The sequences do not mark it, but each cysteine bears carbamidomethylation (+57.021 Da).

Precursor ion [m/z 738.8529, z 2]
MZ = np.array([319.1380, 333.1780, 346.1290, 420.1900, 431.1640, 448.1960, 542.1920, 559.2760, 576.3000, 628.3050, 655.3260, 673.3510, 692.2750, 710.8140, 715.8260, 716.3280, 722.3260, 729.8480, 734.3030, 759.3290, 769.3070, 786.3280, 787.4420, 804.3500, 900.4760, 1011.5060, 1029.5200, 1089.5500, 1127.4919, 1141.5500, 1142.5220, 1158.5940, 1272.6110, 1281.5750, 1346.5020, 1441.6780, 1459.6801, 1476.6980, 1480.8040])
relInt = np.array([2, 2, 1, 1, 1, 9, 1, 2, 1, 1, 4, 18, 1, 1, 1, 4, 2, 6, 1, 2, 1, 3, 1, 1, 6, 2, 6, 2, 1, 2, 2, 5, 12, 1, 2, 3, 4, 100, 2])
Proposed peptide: GFNEENLPKDGEK - 0.99
Formula: C63H97N17O24 | Monoisotopic mass: 1475.6892 Da | Mass error: +1.4 ppm | Share of listed intensity explained: 81% | Backbone bonds with an ion: 7 of 12 | Organism: Flavobacterium johnsoniae | Residues the ladder does not order: G1-F2, N6-L7, G11-K13
Marked peaks:
- 1476.70: precursor+
- 673.35: y6+
- 1272.61: y11+
- 448.20: y4+
- 729.85: precursor-H2O++
- 900.48: y8+
- 1029.52: b9+
- 786.33: b7-H2O+
- 333.18: y3+
- 319.14: b3+
- 559.28: y5-NH3+
- 1011.51: b9-H2O+
- 1141.55: y10-NH3+
- 804.35: b7+
- 576.30: y5+
- 1127.49: b10-NH3+
- 628.31: y11-NH3++
- 431.16: b4-NH3+

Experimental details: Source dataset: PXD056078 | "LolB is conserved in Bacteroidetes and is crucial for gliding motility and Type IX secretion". The sample material stems from Flavobacterium johnsoniae. Digestion protease: trypsin. Mass spectrometer used: timsTOF Pro.